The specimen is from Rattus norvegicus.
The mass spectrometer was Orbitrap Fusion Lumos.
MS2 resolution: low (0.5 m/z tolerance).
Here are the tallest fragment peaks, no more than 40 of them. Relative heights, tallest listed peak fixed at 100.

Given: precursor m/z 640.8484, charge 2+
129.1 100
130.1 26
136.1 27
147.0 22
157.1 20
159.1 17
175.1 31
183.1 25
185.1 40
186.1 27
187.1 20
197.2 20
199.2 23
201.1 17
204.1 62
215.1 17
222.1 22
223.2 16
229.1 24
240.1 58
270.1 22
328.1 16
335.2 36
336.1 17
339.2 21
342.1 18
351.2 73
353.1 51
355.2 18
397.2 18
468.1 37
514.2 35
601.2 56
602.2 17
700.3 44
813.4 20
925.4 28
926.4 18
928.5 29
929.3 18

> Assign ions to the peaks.
147.0	y1 +K
204.1	y2 +G
351.2	y3 +F
514.2	y4 +Y
601.2	y5 +S
700.3	y6 +V
813.4	y7 +L
928.5	y8 +D
240.1	b2 +[-18.0106]-EK
353.1	b3 +L
468.1	b4 +D
129.1	y1-H2O
222.1	b2-H2O
335.2	b3-H2O
136.1	Imm-Y
602.2	y5 M+1
929.3	y8 M+1

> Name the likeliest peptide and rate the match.
1. [-18.0106]-EKLDLVSYFGK [very high, 99%]

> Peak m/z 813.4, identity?
Ion: y7. m/z: 813.4. Corresponds to the last 7 residues (LVSYFGK), charge 1+.

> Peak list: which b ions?
b2, b3 and b4.

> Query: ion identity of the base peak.
Assignment for m/z 129.1: y1-H2O, i.e. the last residue (K), charge 1+ after loss of water.

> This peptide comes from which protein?
2',3'-cyclic-nucleotide 3'-phosphodiesterase (Cnp, P13233), residues 233 to 243.